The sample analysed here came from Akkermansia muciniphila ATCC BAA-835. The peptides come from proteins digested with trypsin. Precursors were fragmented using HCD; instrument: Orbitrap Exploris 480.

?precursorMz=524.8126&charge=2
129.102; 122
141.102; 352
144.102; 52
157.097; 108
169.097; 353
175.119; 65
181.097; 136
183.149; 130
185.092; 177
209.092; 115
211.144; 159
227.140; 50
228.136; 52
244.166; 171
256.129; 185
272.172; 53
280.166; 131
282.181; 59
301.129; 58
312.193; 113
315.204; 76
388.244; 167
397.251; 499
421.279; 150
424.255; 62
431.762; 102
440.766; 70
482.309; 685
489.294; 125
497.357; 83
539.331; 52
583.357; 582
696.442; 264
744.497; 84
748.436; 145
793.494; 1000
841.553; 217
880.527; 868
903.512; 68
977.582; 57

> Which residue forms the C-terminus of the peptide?
Arginine, written R.

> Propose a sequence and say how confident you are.
APSPLTPLPR (99%)

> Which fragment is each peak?
a(2)	141.102
int PS-28	157.097
b(2)	169.097
y(1)	175.119
int PL-28	183.149
int PS	185.092
int PL	211.144
a(3)	228.136
b(3)	256.129
y(2)	272.172
int PLT	312.193
y(7)-18^2	388.244
y(7)^2	397.251
y(8)-18^2	431.762
y(8)^2	440.766
y(4)	482.309
y(9)^2	489.294
y(5)	583.357
y(6)	696.442
y(7)	793.494
y(8)	880.527
y(9)	977.582

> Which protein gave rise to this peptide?
Lipolytic protein G-D-S-L family (Amuc_0022, B2UL80), residues 20 to 29.

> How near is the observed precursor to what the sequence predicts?
Using the theoretical m/z of 524.8111, one obtains an error of +2.8 ppm.

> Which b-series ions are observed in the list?
b2 and b3.